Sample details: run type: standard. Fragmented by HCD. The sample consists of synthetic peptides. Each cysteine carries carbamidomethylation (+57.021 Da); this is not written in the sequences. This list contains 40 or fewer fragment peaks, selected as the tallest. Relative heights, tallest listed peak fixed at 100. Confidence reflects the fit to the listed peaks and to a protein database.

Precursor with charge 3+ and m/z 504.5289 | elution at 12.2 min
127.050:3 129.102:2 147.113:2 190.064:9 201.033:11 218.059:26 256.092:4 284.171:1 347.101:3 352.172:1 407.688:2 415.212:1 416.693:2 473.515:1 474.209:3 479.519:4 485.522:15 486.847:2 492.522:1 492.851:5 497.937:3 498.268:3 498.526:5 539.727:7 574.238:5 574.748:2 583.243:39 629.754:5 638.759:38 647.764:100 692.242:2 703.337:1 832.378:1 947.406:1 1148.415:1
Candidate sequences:
* GCESMDECKMHK, 0.99
Modifications: only the fixed ones | Formula: C57H94N18O22S4 | Monoisotopic mass: 1510.5673 Da | Matched intensity: 85% | Bonds covered: 10 of 11 | Residues the ladder does not order: C8-K9
Marked peaks:
m/z 147.11: y1
m/z 284.17: y2
m/z 415.21: y3
m/z 703.34: y5
m/z 352.17: y5²⁺
m/z 832.38: y6
m/z 416.69: y6²⁺
m/z 947.41: y7
m/z 474.21: y7²⁺
m/z 539.73: y8²⁺
m/z 583.24: y9²⁺
m/z 647.76: y10²⁺
m/z 485.52: y11³⁺
m/z 218.06: b2
m/z 347.10: b3
m/z 129.10: y1-H2O
m/z 407.69: y6-H2O²⁺
m/z 574.24: y9-H2O²⁺
m/z 638.76: y10-H2O²⁺
m/z 190.06: a2
m/z 498.53: precursor-H2O³⁺